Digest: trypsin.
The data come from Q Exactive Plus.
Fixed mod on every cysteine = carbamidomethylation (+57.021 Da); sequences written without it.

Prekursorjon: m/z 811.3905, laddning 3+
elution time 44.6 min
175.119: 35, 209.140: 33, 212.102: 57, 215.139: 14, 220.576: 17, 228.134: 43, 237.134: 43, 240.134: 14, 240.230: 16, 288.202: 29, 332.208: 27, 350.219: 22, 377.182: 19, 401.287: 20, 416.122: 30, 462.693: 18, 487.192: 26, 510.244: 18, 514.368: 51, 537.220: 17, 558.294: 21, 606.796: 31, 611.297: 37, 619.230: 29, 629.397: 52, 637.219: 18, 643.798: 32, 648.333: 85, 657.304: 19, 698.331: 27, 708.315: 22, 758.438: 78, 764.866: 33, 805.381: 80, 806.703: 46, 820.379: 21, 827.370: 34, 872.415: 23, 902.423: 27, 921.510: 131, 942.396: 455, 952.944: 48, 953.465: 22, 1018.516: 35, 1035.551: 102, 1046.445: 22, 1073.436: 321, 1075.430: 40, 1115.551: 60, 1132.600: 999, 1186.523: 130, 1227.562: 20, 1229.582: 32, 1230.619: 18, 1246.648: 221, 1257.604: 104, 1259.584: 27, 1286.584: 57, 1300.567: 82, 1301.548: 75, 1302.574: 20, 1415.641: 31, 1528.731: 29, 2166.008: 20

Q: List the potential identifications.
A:
- HVICTSEDMLNPNYEDLLIR (0.99)

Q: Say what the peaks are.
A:
175.119	y1+
288.202	y2+
401.287	y3+
514.368	y4+
629.397	y5+
758.438	y6+
921.510	y7+
1035.551	y8+
1132.600	y9+
1246.648	y10+
237.134	b2+
350.219	b3+
510.244	b4+
611.297	b5+
698.331	b6+
827.370	b7+
942.396	b8+
1073.436	b9+
537.220	b9++
1186.523	b10+
1300.567	b11+
1018.516	y8-NH3+
558.294	y9-NH3++
902.423	y15-H2O++
952.944	y16-H2O++
332.208	b3-H2O+
462.693	b8-H2O++
209.140	a2+
805.381	prec-H2O+++
212.102	NP internal
228.134	LN internal

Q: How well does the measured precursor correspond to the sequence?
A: The error is -0.6 ppm relative to the theoretical m/z of 811.3910.

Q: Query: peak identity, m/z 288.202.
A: Peak m/z 288.202 -> y2+: the last 2 residues (IR), charge 1+.

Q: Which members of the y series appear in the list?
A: y1, y2, y3, y4, y5, y6, y7, y8, y9 and y10.

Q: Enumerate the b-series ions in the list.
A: b2, b3, b4, b5, b6, b7, b8, b9, b10 and b11.